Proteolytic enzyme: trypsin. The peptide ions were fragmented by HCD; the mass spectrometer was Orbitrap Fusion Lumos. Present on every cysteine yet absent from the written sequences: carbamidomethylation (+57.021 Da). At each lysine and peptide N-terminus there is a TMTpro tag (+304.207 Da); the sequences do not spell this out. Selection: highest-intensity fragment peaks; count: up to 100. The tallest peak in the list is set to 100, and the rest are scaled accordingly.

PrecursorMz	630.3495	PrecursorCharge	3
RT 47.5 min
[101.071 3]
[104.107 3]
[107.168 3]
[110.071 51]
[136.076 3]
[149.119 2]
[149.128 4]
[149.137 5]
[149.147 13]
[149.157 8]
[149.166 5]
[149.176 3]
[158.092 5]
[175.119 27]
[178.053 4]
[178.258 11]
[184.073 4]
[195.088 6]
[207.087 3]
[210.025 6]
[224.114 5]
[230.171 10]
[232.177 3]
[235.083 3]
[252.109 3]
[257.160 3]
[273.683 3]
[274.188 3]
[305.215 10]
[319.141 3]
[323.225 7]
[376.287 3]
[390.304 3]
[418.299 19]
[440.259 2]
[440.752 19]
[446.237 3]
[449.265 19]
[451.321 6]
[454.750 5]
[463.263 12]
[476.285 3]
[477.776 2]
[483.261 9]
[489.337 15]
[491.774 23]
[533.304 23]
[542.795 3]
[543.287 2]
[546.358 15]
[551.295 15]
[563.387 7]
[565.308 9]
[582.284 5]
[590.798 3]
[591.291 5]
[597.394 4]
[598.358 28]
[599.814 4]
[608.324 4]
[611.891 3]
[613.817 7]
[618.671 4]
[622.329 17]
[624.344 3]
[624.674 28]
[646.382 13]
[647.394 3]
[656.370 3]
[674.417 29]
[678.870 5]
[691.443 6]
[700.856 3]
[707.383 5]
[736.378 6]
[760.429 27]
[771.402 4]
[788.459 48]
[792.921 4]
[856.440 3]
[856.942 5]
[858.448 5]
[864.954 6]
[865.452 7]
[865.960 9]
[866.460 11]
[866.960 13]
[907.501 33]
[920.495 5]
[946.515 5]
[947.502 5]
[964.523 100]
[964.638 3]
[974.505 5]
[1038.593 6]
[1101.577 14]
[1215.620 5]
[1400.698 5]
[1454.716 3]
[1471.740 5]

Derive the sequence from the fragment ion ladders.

From precursor m/z 630.3495 and charge 3+, the neutral mass comes to 1888.027 Da.

Starting from water plus a proton (19.018), the y series reads from the C-terminus:
y1 175.119: +156.101 = R
y2 274.188: +99.069 = V
y4 476.285: +202.097 = tentatively A + M, or T + T, order unknown
y5 533.304: +57.019 = G
y7 760.429: +227.125 = tentatively A + R, or L/I + N, or Q + V, order unknown
y8 907.501: +147.072 = F
y9 964.523: +57.022 = G
y10 1101.577: +137.054 = H
y11 1215.620: +114.043 = N
y13 1400.698: +185.078 = tentatively A + N, or G + Q, order unknown
y14 1471.740: +71.042 = A
Between the last y ion and the whole peptide (MH+): 417.29 = L/I with the terminal +304.21

The b-ion series, read from the N-terminus, with a start of 1.007 (one proton):
b1 418.299: +417.292 = L/I with the terminal +304.21
b2 489.337: +71.038 = A
b3 546.358: +57.021 = G
b4 674.417: +128.059 = Q
b5 788.459: +114.042 = N

Together the steps give LAGQNHGF[227.125]G[202.097]VR, with each open stretch written as its mass. Each L may be isoleucine.

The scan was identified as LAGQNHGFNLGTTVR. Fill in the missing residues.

The gap of 227.125 is NL, calculated 227.127.
The gap of 202.097 is TT, calculated 202.095.
The peptide's calculated mass is 1888.024 Da.

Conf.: 0.99
Interpreted peaks: 101.071 Q immonium; 110.071 H immonium; 158.092 y1-NH3; 175.119 y1; 195.088 int. HG; 224.114 int. NH-CO; 252.109 int. NH; 257.160 y2-NH3; 274.188 y2; 305.215 cleaved tag; 319.141 int. GFN; 390.304 a1; 418.299 b1; 454.750 b6-NH3(2+); 463.263 b6(2+); 476.285 y4; 483.261 b7-NH3(2+); 489.337 b2; 491.774 b7(2+); 533.304 y5; 546.358 b3; 551.295 y10(2+); 565.308 b8(2+); 613.817 b9-NH3(2+); 622.329 b9(2+); 624.344 precursor-H2O(3+); 624.674 precursor-NH3(3+); 674.417 b4; 678.870 b10(2+); 700.856 y13(2+); 707.383 b11(2+); 736.378 y14(2+); 760.429 y7; 788.459 b5; 907.501 y8; 946.515 y9-H2O; 947.502 y9-NH3; 964.523 y9; 1101.577 y10; 1215.620 y11; 1400.698 y13; 1454.716 y14-NH3; 1471.740 y14